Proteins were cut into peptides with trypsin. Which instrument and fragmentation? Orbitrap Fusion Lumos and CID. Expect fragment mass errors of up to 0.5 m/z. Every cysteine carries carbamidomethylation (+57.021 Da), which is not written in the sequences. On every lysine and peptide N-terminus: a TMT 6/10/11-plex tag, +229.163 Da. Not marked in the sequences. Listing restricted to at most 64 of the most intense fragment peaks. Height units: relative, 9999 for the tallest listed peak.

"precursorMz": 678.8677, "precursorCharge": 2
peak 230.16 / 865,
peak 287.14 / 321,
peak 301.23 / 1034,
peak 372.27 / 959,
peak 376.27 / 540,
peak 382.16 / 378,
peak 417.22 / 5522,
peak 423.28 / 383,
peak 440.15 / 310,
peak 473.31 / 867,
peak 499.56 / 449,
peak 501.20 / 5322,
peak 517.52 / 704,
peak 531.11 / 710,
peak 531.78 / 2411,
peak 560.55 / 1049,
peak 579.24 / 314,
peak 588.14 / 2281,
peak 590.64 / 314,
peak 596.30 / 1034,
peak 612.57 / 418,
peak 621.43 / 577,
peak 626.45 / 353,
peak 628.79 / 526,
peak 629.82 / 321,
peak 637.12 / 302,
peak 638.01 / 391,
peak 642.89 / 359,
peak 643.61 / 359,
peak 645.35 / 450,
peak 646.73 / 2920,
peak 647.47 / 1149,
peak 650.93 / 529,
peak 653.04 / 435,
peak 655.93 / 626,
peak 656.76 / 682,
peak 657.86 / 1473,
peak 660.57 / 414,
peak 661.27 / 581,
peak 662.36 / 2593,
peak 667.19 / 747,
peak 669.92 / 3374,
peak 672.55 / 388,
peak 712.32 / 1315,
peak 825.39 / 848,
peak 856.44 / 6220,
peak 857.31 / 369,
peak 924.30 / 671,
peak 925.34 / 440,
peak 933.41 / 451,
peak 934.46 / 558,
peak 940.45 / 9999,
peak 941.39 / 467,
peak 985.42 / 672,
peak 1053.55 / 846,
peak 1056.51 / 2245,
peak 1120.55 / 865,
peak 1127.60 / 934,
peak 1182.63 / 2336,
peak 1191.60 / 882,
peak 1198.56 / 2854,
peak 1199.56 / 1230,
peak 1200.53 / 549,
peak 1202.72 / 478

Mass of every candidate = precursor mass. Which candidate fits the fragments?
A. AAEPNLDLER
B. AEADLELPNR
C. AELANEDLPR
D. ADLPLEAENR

Answer: A (AAEPNLDLER).

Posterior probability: 0.99
Fragment assignments: 287.14 [y2-17] | 301.23 [b1] | 372.27 [b2] | 417.22 [y3] | 473.31 [a3] | 501.20 [b3] | 645.35 [y5] | 669.92 [precursor-18(2+)] | 712.32 [b5] | 825.39 [b6] | 856.44 [y7] | 857.31 [y7 iso1] | 940.45 [b7] | 941.39 [b7 iso1] | 985.42 [y8] | 1053.55 [b8] | 1056.51 [y9] | 1182.63 [b9]